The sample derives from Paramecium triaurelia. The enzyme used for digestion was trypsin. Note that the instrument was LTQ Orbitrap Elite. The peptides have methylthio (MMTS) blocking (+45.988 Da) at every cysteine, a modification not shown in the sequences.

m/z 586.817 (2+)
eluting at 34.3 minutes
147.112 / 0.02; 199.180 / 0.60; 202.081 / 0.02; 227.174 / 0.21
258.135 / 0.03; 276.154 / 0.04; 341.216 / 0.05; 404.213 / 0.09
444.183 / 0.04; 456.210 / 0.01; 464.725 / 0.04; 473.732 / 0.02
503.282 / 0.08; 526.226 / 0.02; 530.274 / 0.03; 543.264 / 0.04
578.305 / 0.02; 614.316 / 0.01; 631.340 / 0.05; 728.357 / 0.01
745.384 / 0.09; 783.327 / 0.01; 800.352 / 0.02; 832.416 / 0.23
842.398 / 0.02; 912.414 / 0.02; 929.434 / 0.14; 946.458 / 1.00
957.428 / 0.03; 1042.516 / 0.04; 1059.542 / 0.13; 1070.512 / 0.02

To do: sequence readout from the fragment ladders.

The precursor at m/z 586.817 with charge 2+ has a neutral mass of 1171.619 Da.

y series, read from the C-terminus, beginning at water plus a proton (19.018):
y1 147.112: +128.094 = K
y2 276.154: +129.042 = E
y3 404.213: +128.059 = Q
y4 503.282: +99.069 = V
y5 631.340: +128.058 = Q
y6 745.384: +114.044 = N
y7 832.416: +87.032 = S
y8 946.458: +114.042 = N
y9 1059.542: +113.084 = L/I
Delta mass, final y ion to intact peptide (MH+): 113.08 = L/I

From the N-terminus, the b series, with one proton (1.007) as its origin:
b2 227.174: +226.167 = maybe L/I + L/I
b3 341.216: +114.042 = N

Answer: the peptide is IINSNQVQEK, with calculated mass 1171.620 Da. Caveat: nothing in these steps tells L from I.

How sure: high
Peak labels:
147.112  y1
276.154  y2
404.213  y3
503.282  y4
631.340  y5
745.384  y6
832.416  y7
946.458  y8
473.732  y8(2+)
1059.542  y9
530.274  y9(2+)
227.174  b2
341.216  b3
614.316  y5-NH3
728.357  y6-NH3
929.434  y8-NH3
464.725  y8-H2O(2+)
1042.516  y9-NH3
199.180  a2
578.305  prec-NH3(2+)
202.081  int. NS
444.183  int. NSNQ